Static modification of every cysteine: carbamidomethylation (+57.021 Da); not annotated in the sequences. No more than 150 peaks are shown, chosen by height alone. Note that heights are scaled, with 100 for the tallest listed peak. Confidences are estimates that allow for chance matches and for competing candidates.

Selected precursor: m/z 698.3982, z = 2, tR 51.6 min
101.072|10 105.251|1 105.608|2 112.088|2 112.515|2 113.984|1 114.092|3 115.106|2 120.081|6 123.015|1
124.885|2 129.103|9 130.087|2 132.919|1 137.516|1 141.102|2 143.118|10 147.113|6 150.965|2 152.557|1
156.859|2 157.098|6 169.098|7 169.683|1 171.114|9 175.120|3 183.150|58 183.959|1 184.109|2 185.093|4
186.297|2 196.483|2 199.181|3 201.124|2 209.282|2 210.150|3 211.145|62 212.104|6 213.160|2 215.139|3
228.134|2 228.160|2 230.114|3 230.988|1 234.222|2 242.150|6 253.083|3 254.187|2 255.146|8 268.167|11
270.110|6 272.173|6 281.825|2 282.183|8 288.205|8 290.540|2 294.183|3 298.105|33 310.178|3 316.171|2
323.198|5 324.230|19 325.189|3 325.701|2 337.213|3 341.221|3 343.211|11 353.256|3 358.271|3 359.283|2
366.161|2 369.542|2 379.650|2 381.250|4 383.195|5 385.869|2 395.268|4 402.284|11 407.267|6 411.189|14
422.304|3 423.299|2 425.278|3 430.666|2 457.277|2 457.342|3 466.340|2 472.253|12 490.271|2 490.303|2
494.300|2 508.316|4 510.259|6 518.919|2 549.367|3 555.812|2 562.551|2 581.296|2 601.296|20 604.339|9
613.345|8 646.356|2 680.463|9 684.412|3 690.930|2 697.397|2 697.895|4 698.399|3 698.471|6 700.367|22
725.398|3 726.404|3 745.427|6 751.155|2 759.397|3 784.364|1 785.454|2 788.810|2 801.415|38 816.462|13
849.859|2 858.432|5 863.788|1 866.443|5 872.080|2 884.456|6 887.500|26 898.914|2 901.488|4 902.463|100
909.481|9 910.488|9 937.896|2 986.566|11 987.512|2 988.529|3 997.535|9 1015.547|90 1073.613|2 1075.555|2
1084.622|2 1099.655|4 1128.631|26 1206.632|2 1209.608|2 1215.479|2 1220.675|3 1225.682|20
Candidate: VAPLLTTVEEAPR
Conf.: near certain, 99%
Competing matches: none in contention
Mods: none
Molecular formula: C62H106N16O20
Calculated mass: 1394.7769 Da
Intensity explained: 58%
Backbone bonds with an ion: 11 of 12
Residues the ladder does not order: V1-A2
Peaks accounted for:
175.120,y1
272.173,y2
343.211,y3
472.253,y4
601.296,y5
700.367,y6
801.415,y7
902.463,y8
1015.547,y9
1128.631,y10
1225.682,y11
613.345,y11^2
171.114,b2
268.167,b3
381.250,b4
255.146,y2-17
884.456,y8-18
997.535,y9-18
555.812,y10-18^2
604.339,y11-18^2
143.118,a2
353.256,a4
698.399,p^2
141.102,internal-AP-28
169.098,internal-AP
183.150,internal-PL-28
201.124,internal-TV
211.145,internal-PL
215.139,internal-LT
282.183,internal-APL
324.230,internal-PLL
395.268,internal-APLL
425.278,internal-PLLT
112.088,imm R-17

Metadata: Species sampled: Homo sapiens. Sample conditions: clinical group: histologically normal; time: adult; material: heart; extract: basic reversed-phase peptide fractionation; method: basic reversed-phase fractionation, LTQ Orbitrap Velos; fraction: 23. Fragmentation | HCD.